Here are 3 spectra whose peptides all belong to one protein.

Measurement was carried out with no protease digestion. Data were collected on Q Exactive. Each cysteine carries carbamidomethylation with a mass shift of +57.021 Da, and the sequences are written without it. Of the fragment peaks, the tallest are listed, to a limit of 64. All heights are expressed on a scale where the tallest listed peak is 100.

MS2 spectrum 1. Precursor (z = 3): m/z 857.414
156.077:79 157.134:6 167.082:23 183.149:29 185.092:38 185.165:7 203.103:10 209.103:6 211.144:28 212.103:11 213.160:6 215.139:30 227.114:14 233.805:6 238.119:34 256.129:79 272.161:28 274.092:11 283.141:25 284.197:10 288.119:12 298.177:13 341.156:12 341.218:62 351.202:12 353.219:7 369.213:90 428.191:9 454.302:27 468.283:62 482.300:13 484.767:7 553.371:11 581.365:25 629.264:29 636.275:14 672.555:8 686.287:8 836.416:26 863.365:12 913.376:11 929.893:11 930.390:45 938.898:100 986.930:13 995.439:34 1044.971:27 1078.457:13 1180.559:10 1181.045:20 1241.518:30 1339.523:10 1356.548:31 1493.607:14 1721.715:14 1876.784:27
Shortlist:
* IPSAIVLPNATHDYNTSFSNSNAH [0.99]
Ion assignments: y1 at 156.077 | y2 at 227.114 | y3 at 341.156 | y4 at 428.191 | y6 at 629.264 | y8 at 863.365 | y10 at 1078.457 | y11 at 1241.518 | y12 at 1356.548 | y13 at 1493.607 | y17 at 1876.784 | y17(2+) at 938.898 | y18(2+) at 995.439 | y19(2+) at 1044.971 | y22(2+) at 1180.559 | b2 at 211.144 | b3 at 298.177 | b4 at 369.213 | b5 at 482.300 | b6 at 581.365 | y2-H2O at 209.103 | y12-NH3 at 1339.523 | y17-H2O(2+) at 929.893 | y17-NH3(2+) at 930.390 | y18-NH3(2+) at 986.930 | b4-H2O at 351.202 | a2 at 183.149 | a4 at 341.218 | a5 at 454.302 | a6 at 553.371 | PS-H2O internal at 167.082 | PS internal at 185.092 | IV-CO internal at 185.165 | PN internal at 212.103 | IV internal at 213.160 | PSA-H2O internal at 238.119 | PSA internal at 256.129 | SAI internal at 272.161 | PNA internal at 283.141 | AIV internal at 284.197 | PSAIV internal at 468.283 | PNATHD internal at 636.275

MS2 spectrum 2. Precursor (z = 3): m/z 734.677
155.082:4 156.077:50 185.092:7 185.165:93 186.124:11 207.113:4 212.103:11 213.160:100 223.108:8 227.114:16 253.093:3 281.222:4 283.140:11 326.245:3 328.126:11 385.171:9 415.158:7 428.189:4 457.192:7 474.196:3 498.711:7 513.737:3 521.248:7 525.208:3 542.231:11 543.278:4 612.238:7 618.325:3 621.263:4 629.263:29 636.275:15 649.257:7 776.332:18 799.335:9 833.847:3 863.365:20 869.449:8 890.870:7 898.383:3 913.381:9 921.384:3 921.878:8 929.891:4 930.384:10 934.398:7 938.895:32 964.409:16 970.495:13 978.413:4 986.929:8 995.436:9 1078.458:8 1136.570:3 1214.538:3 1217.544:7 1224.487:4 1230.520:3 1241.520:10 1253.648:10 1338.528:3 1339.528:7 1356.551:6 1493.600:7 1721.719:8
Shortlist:
* IVLPNATHDYNTSFSNSNAH [0.99]
Ion assignments: y1 at 156.077 | y2 at 227.114 | y4 at 428.189 | y5 at 542.231 | y6 at 629.263 | y7 at 776.332 | y8 at 863.365 | y9 at 964.409 | y10 at 1078.458 | y11 at 1241.520 | y11(2+) at 621.263 | y12 at 1356.551 | y13 at 1493.600 | y17(2+) at 938.895 | y18(2+) at 995.436 | b2 at 213.160 | b3 at 326.245 | y5-NH3 at 525.208 | y6-NH3 at 612.238 | y9-NH3(2+) at 474.196 | y11-NH3 at 1224.487 | y12-H2O at 1338.528 | y12-NH3 at 1339.528 | y17-H2O(2+) at 929.891 | y17-NH3(2+) at 930.384 | y18-NH3(2+) at 986.929 | a2 at 185.165 | PN internal at 212.103 | HD internal at 253.093 | PNA internal at 283.140 | PNATH internal at 521.248 | PNATHD internal at 636.275

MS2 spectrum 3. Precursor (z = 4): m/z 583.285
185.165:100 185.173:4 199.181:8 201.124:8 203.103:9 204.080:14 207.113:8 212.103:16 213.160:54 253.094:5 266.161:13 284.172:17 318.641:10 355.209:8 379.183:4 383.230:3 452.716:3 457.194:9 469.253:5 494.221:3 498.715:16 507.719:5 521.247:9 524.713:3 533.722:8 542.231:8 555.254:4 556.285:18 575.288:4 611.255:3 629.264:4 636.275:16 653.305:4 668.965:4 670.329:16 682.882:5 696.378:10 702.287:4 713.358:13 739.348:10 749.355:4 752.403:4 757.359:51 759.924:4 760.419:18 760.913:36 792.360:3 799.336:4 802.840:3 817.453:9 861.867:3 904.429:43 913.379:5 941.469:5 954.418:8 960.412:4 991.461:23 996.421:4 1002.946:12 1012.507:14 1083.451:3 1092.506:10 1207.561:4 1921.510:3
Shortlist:
* IVLPNATHDYNTSFSNSNAHK [0.99]
Ion assignments: y2 at 284.172 | y3 at 355.209 | y4 at 469.253 | y5 at 556.285 | y6 at 670.329 | y7 at 757.359 | y7(2+) at 379.183 | y8 at 904.429 | y8(2+) at 452.716 | y9 at 991.461 | y10 at 1092.506 | y17(2+) at 954.418 | y18(2+) at 1002.946 | y18(3+) at 668.965 | b2 at 213.160 | y2-H2O at 266.161 | y6-NH3 at 653.305 | y7-H2O at 739.348 | y14-NH3(2+) at 802.840 | a2 at 185.165 | PN internal at 212.103 | HD internal at 253.094 | PNATH internal at 521.247 | PNATHD internal at 636.275

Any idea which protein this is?
Semaphorin-6D (Sema6d, Q76KF0, Mus musculus).

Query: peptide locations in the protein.
IPSAIVLPNATHDYNTSFSNSNAH (824-847), IVLPNATHDYNTSFSNSNAH (828-847), IVLPNATHDYNTSFSNSNAHK (828-848).

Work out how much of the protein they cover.
25 of the 1073 residues, or 2%.